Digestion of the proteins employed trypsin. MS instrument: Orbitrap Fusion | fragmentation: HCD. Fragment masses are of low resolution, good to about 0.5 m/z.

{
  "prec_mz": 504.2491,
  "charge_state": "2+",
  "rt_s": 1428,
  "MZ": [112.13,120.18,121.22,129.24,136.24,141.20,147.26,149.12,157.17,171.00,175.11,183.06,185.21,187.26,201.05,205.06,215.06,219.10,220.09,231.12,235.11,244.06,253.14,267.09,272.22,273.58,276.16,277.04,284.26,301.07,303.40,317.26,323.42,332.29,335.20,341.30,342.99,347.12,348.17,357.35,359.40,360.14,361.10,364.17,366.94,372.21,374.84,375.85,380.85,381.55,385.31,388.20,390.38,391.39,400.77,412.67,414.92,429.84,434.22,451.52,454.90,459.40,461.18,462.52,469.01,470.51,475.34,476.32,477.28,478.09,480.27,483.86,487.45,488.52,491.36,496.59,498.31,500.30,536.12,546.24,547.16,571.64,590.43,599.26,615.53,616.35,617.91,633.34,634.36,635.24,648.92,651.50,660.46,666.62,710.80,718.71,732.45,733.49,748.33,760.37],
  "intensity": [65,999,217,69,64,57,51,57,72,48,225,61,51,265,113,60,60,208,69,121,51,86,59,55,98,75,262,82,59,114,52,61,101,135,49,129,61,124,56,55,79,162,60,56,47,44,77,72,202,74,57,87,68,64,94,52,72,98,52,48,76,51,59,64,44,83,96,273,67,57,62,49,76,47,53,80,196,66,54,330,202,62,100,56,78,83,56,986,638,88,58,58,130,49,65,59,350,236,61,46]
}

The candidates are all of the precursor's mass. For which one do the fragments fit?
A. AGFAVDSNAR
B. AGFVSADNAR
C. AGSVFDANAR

The answer is B, AGFVSADNAR.

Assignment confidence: very high
Ions assigned:
120.18,immonium F
175.11,y1
276.16,b3
347.12,a4
360.14,y3
475.34,y4
546.24,y5
633.34,y6
732.45,y7